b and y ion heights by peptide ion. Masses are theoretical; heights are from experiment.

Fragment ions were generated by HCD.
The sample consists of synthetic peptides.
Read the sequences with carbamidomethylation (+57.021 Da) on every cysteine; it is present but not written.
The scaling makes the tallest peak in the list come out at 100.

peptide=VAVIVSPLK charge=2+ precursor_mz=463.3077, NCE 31
Peak: 147.113 / 12 = y1
Peak: 171.113 / 97 = b2
Peak: 260.197 / 6 = y2
Peak: 270.181 / 28 = b3
Peak: 357.250 / 88 = y3
Peak: 383.265 / 8 = b4
Peak: 444.282 / 66 = y4
Peak: 543.350 / 90 = y5
Peak: 656.434 / 100 = y6
Peak: 755.503 / 95 = y7
Peak: 826.540 / 46 = y8

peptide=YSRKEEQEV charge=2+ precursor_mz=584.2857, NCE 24
Peak: 118.086 / 3 = y1
Peak: 247.129 / 4 = y2
Peak: 375.187 / 4 = y3
Peak: 407.204 / 3 = b3
Peak: 461.225 / 12 = b7++
Peak: 502.754 / 5 = y8++
Peak: 525.746 / 100 = b8++
Peak: 664.341 / 7 = b5
Peak: 793.384 / 12 = b6
Peak: 921.442 / 16 = b7

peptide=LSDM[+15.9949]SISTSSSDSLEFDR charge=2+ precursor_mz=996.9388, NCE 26
Peak: 175.119 / 8 = y1
Peak: 290.146 / 5 = y2
Peak: 316.150 / 6 = b3
Peak: 437.214 / 11 = y3
Peak: 463.186 / 11 = b4
Peak: 550.218 / 13 = b5
Peak: 566.257 / 10 = y4
Peak: 663.302 / 9 = b6
Peak: 766.373 / 11 = y6
Peak: 881.400 / 7 = y7
Peak: 968.432 / 16 = y8
Peak: 1055.464 / 18 = y9
Peak: 1142.496 / 35 = y10
Peak: 1243.544 / 28 = y11
Peak: 1330.576 / 100 = y12
Peak: 1443.660 / 13 = y13
Peak: 1530.692 / 13 = y14

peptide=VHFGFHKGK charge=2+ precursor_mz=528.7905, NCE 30
Peak: 147.113 / 15 = y1
Peak: 204.134 / 19 = y2
Peak: 237.135 / 90 = b2
Peak: 332.229 / 10 = y3
Peak: 384.203 / 24 = b3
Peak: 410.727 / 2 = y7++
Peak: 427.227 / 6 = b7++
Peak: 469.288 / 8 = y4
Peak: 479.256 / 81 = y8++
Peak: 588.293 / 3 = b5
Peak: 616.357 / 2 = y5
Peak: 673.378 / 30 = y6
Peak: 725.352 / 7 = b6
Peak: 820.446 / 100 = y7
Peak: 853.447 / 10 = b7
Peak: 910.468 / 2 = b8

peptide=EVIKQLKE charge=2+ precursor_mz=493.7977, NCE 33
Peak: 148.060 / 54 = y1
Peak: 229.118 / 85 = b2
Peak: 276.155 / 70 = y2
Peak: 323.200 / 15 = y5++
Peak: 342.202 / 7 = b3
Peak: 379.742 / 39 = y6++
Peak: 389.239 / 28 = y3
Peak: 420.271 / 28 = b7++
Peak: 429.276 / 30 = y7++
Peak: 470.297 / 11 = b4
Peak: 517.298 / 39 = y4
Peak: 598.356 / 24 = b5
Peak: 645.393 / 100 = y5
Peak: 711.440 / 20 = b6
Peak: 758.477 / 96 = y6
Peak: 839.535 / 4 = b7
Peak: 857.545 / 7 = y7

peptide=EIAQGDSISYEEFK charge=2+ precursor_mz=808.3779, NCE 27
Peak: 147.113 / 6 = y1
Peak: 243.134 / 33 = b2
Peak: 294.181 / 16 = y2
Peak: 314.171 / 10 = b3
Peak: 423.224 / 10 = y3
Peak: 442.230 / 6 = b4
Peak: 499.251 / 2 = b5
Peak: 552.266 / 14 = y4
Peak: 614.278 / 2 = b6
Peak: 651.796 / 10 = y11++
Peak: 687.315 / 11 = y12++
Peak: 701.310 / 2 = b7
Peak: 715.330 / 15 = y5
Peak: 802.362 / 59 = y6
Peak: 814.394 / 1 = b8
Peak: 915.446 / 15 = y7
Peak: 1002.478 / 28 = y8
Peak: 1117.505 / 19 = y9
Peak: 1174.526 / 100 = y10
Peak: 1302.585 / 19 = y11
Peak: 1373.622 / 35 = y12

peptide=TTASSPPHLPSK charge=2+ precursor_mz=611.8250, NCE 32
Peak: 147.113 / 9 = y1
Peak: 203.103 / 45 = b2
Peak: 234.145 / 8 = y2
Peak: 274.140 / 8 = b3
Peak: 331.198 / 54 = y3
Peak: 361.172 / 6 = b4
Peak: 388.227 / 22 = y7++
Peak: 431.743 / 7 = y8++
Peak: 444.282 / 13 = y4
Peak: 448.204 / 2 = b5
Peak: 475.259 / 5 = y9++
Peak: 510.777 / 11 = y10++
Peak: 561.301 / 6 = y11++
Peak: 581.341 / 11 = y5
Peak: 678.393 / 19 = y6
Peak: 775.446 / 100 = y7
Peak: 779.368 / 7 = b8
Peak: 862.478 / 29 = y8
Peak: 949.510 / 40 = y9
Peak: 1020.547 / 50 = y10
Peak: 1121.595 / 2 = y11

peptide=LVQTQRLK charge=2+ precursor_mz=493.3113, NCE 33
Peak: 147.113 / 9 = y1
Peak: 213.160 / 18 = b2
Peak: 260.197 / 2 = y2
Peak: 341.218 / 4 = b3
Peak: 363.716 / 2 = b6++
Peak: 387.235 / 22 = y6++
Peak: 416.298 / 4 = y3
Peak: 436.769 / 22 = y7++
Peak: 442.266 / 1 = b4
Peak: 544.357 / 13 = y4
Peak: 645.404 / 52 = y5
Peak: 726.426 / 4 = b6
Peak: 773.463 / 100 = y6
Peak: 839.510 / 3 = b7
Peak: 872.531 / 12 = y7

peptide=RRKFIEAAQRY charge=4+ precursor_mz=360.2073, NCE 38
Peak: 157.108 / 12 = b2++
Peak: 182.081 / 19 = y1
Peak: 221.156 / 24 = b3++
Peak: 269.143 / 3 = y4++
Peak: 294.690 / 25 = b4++
Peak: 301.184 / 1 = b7+++
Peak: 313.210 / 14 = b2
Peak: 338.182 / 40 = y2
Peak: 351.232 / 23 = b5++
Peak: 415.753 / 100 = b6++
Peak: 441.304 / 2 = b3
Peak: 451.272 / 25 = b7++
Peak: 466.241 / 86 = y3
Peak: 486.791 / 3 = b8++
Peak: 537.278 / 39 = y4
Peak: 588.373 / 5 = b4
Peak: 608.315 / 12 = y5
Peak: 701.457 / 1 = b5
Peak: 830.500 / 2 = b6

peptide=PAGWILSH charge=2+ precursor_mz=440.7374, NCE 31
Peak: 156.077 / 100 = y1
Peak: 169.097 / 38 = b2
Peak: 226.119 / 27 = b3
Peak: 243.109 / 84 = y2
Peak: 356.193 / 43 = y3
Peak: 412.198 / 22 = b4
Peak: 469.277 / 20 = y4
Peak: 525.282 / 13 = b5
Peak: 655.356 / 6 = y5
Peak: 712.378 / 28 = y6
Peak: 783.415 / 27 = y7

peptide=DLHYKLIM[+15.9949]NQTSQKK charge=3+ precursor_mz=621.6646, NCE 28
Peak: 147.113 / 50 = y1
Peak: 229.118 / 11 = b2
Peak: 275.208 / 17 = y2
Peak: 366.177 / 50 = b3
Peak: 417.227 / 6 = y7++
Peak: 490.298 / 17 = y4
Peak: 490.745 / 28 = y8++
Peak: 515.773 / 17 = b8++
Peak: 591.346 / 44 = y5
Peak: 603.829 / 11 = y10++
Peak: 636.824 / 6 = b10++
Peak: 657.336 / 11 = b5
Peak: 667.877 / 33 = y11++
Peak: 719.405 / 11 = y6
Peak: 749.408 / 100 = y12++
Peak: 770.420 / 11 = b6
Peak: 817.938 / 61 = y13++
Peak: 833.448 / 28 = y7
Peak: 858.941 / 17 = b14++
Peak: 980.483 / 11 = y8